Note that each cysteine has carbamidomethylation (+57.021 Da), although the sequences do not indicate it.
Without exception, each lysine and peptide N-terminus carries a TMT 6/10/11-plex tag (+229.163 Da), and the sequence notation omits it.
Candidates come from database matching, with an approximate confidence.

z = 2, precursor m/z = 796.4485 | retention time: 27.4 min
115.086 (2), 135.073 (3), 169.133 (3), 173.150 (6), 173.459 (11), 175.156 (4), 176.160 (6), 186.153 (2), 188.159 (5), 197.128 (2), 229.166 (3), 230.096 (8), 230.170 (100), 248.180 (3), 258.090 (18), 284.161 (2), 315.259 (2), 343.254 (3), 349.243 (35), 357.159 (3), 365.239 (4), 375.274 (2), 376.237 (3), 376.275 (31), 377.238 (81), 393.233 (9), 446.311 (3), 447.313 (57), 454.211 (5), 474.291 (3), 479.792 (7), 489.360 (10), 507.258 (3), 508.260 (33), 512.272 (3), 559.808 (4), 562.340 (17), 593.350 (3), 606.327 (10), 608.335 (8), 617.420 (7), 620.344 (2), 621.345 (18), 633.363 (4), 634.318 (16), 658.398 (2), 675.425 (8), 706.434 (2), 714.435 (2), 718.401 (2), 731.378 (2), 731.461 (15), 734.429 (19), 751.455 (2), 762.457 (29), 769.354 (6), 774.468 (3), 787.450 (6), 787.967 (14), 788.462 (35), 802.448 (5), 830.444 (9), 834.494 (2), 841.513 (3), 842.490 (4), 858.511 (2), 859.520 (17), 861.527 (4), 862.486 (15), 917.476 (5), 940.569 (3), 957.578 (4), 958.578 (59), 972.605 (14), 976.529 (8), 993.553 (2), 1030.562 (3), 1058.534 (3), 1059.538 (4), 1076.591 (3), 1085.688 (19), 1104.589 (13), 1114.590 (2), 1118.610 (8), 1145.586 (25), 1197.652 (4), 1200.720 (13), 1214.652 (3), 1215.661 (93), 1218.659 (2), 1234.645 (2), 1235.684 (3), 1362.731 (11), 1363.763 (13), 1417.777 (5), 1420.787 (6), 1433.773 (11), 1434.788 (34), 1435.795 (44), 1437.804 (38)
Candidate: FPCPVSLDAK [firm, 99%]
Mass error: -1.3 ppm; Backbone bonds with an ion: 9 of 9; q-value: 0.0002; Protein: IQ domain-containing protein N (IQCN, Q9H0B3); Protein positions: 247-256; Taxon: Homo sapiens; Neutral mass: 1590.882 Da; Order not shown by the fragments: none
Explained peaks: {"int. PV-28": 169.133, "int. PV": 197.128, "int. PC-28": 230.096, "intact tag": 230.170, "int. PC": 258.090, "int. PVS": 284.161, "a1": 349.243, "int. CPV": 357.159, "y1": 376.275, "b1": 377.238, "y2": 447.313, "int. PCPV": 454.211, "b2": 474.291, "y7(2+)": 479.792, "int. PVSLD": 512.272, "y8(2+)": 559.808, "y3": 562.340, "a3": 606.327, "y9(2+)": 608.335, "b3": 634.318, "y4-17": 658.398, "y4": 675.425, "b4": 731.378, "y5": 762.457, "parent-18(2+)": 787.450, "a5": 802.448, "b5": 830.444, "y6": 861.527, "b6": 917.476, "y7-18": 940.569, "y7": 958.578, "b7": 1030.562, "y8": 1118.610, "b8": 1145.586, "y9-18": 1197.652, "y9": 1215.661}

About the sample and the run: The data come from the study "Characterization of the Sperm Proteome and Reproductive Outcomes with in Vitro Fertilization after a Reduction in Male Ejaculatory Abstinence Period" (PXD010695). The material is from Homo sapiens. Proteins were cut into peptides with trypsin. Fragmentation: HCD; instrument: Orbitrap Fusion.